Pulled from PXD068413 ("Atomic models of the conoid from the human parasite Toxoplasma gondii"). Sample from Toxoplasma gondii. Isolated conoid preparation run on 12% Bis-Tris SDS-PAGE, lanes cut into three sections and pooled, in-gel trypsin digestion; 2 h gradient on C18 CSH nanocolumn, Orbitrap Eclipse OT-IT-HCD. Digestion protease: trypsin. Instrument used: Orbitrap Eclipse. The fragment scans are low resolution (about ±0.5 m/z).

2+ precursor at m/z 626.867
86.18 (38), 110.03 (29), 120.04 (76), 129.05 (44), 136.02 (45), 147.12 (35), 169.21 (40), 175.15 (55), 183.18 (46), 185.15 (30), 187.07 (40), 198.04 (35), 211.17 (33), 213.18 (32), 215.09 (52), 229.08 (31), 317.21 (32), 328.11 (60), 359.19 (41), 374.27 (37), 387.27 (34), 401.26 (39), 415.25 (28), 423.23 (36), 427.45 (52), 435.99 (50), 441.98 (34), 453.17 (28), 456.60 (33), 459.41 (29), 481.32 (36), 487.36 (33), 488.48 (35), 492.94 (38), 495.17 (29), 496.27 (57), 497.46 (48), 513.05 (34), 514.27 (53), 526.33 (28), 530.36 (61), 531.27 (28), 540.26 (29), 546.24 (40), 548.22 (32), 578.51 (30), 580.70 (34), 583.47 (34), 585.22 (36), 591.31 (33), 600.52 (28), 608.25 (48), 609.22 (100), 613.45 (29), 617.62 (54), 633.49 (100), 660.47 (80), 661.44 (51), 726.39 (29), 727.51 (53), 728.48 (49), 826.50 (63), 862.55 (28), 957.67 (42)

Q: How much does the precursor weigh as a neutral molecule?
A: Neutral mass = 2 × (m/z − 1.00728) = 1251.719 Da.

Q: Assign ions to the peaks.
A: 175.15 (y1); 401.26 (y3); 514.27 (y4); 613.45 (y5); 727.51 (y6); 826.50 (y7); 215.09 (b2); 328.11 (b3); 526.33 (b5); 187.07 (a2); 86.18 (imm(L/I))

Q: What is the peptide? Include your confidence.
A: DVLVVNVLPER
Confidence: very strong